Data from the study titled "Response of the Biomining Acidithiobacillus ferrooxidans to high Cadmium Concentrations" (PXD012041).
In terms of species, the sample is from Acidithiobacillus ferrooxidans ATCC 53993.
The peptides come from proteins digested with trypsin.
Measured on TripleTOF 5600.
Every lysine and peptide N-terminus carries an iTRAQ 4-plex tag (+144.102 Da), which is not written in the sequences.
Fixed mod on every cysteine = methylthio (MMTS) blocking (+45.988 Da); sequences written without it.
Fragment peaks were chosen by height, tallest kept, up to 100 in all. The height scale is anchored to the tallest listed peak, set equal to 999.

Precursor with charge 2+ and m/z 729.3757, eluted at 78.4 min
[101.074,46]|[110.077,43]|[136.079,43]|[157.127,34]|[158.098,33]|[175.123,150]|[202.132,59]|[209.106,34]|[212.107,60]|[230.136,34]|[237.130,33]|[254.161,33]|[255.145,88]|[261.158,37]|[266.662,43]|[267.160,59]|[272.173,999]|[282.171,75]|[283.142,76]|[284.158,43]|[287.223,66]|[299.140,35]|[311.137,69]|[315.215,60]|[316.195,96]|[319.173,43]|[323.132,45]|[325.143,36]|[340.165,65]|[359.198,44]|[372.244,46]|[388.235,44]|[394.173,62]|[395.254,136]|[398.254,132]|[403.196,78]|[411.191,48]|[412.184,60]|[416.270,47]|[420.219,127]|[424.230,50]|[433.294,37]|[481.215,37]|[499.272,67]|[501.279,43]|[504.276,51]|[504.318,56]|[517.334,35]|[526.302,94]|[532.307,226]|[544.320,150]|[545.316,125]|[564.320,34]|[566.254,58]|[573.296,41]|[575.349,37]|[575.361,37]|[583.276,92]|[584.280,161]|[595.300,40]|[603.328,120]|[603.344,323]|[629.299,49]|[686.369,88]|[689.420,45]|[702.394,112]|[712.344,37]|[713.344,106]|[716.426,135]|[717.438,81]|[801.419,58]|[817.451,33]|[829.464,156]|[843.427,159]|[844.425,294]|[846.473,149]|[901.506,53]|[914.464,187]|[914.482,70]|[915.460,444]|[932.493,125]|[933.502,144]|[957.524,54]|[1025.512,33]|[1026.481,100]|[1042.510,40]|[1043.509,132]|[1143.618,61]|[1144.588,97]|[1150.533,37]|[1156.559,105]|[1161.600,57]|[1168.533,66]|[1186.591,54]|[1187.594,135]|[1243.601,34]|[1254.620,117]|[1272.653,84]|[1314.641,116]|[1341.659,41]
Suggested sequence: GLTQWVAGGGDPR
Certainty: near certain, 99%
Runners-up: none
PTMs: only the fixed ones; Chemical formula: C61[13C]3H100N19[15N]O19; Theoretical neutral mass: 1456.7545 Da; Share of listed intensity explained: 25%; Source protein: Transaldolase (tal, A0A2W1K779); Position in protein: 180-192; Organism: Acidithiobacillus ferrooxidans; Observed mass: 1456.737 Da; Residues whose order the peaks leave open: W5-V6, A7-G8, G9-D11, P12-R13
Fragment assignments: y2 (272.173), y7 (629.299), y9 (914.464), y10 (1042.510), b1 (202.132), b2 (315.215), b3 (416.270), b4 (544.320), b6 (829.464), b8 (957.524), b11 (1186.591), y2-H2O (254.161), y2-NH3 (255.145), b3-H2O (398.254), b4-H2O (526.302), a2 (287.223)